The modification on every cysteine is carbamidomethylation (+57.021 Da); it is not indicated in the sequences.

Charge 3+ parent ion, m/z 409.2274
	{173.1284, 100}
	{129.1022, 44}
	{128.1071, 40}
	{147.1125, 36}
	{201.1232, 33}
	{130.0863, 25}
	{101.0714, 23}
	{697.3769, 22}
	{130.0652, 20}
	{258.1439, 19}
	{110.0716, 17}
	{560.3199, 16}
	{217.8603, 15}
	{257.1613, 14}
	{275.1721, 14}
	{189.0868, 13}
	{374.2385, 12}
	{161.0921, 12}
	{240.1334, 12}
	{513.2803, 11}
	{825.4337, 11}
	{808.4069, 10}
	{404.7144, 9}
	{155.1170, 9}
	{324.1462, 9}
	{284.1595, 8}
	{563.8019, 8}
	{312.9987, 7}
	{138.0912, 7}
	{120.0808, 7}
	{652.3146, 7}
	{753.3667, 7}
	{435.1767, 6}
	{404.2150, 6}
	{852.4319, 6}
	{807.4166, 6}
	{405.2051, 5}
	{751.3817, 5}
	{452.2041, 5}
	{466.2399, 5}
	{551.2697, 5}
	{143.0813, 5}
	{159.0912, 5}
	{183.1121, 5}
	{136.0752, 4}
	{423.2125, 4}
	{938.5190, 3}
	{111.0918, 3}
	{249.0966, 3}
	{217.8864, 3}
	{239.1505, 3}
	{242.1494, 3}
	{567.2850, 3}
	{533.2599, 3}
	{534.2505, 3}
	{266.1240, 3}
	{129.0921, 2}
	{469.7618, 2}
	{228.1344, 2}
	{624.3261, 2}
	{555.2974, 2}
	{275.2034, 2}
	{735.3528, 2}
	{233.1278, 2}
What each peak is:
147.1125  y1 +K
275.1721  y2 +Q
138.0912  y2^2
374.2385  y3 +V
560.3199  y4 +W
697.3769  y5 +H
825.4337  y6 +Q
938.5190  y7 +I
469.7618  y7^2
513.2803  y8^2 +S
563.8019  y9^2 +T
201.1232  b2 +VT
852.4319  b7
129.1022  y1-H2O
130.0863  y1-NH3
257.1613  y2-H2O
258.1439  y2-NH3
808.4069  y6-NH3
183.1121  b2-H2O
173.1284  a2
161.0921  internal-TS-CO
189.0868  internal-TS
228.1344  internal-VQ
242.1494  internal-IQ
266.1240  internal-QH
324.1462  internal-HW
423.2125  internal-HWV
452.2041  internal-QHW
466.2399  internal-SIQH
551.2697  internal-QHWV
101.0714  Q immonium
110.0716  H immonium
159.0912  W immonium
Best candidate: VTSIQHWVQK (confidence 0.99)
Molecular formula: C56H88N16O15 | Calculated mass: 1224.6615 Da | Precursor error: -0.9 ppm | Explained intensity: 71% | Source protein: Haptoglobin-related protein (HPR, P00739) | Position in protein: 334-343 | Order not fixed by the main ion series: none

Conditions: Taxonomy: Homo sapiens. Experimental condition: material: HDL from plasma; clinical group: hemodialysis, non-diabetic. The digest was prepared with trypsin. Data were collected on Q Exactive.